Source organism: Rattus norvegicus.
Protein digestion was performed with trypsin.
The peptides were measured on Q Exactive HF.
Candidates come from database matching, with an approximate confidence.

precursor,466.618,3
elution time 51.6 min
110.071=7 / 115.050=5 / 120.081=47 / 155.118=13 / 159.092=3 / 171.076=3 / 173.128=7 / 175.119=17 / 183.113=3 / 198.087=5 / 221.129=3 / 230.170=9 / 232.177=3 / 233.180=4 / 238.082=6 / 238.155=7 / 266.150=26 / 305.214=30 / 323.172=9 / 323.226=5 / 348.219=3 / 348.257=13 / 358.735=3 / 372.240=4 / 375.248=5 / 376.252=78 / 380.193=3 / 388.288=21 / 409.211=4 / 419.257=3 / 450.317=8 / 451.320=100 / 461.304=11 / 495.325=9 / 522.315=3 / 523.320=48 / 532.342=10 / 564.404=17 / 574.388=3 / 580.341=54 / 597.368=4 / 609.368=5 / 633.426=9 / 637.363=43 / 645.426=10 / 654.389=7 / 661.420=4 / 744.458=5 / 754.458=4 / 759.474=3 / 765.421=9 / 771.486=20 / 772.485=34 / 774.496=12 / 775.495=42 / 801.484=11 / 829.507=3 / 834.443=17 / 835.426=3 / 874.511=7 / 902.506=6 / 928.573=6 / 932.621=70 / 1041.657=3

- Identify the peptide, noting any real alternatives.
    [TMTpro]-AFGGQS[Dehydrated]LK[TMTpro] (0.90)

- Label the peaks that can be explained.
  451.32 y1; 564.40 y2; 633.43 y3; 376.25 b1; 523.32 b2; 580.34 b3; 637.36 b4; 765.42 b5; 834.44 b6; 744.46 y4-NH3; 372.24 y4-H2O²⁺; 801.48 y5-NH3; 348.26 a1; 495.33 a2; 609.37 a4; 115.05 internal GG; 155.12 internal S[Dehydrated]L-CO; 183.11 internal S[Dehydrated]L; 198.09 internal QS[Dehydrated]; 120.08 imm(F); 305.21 intact tag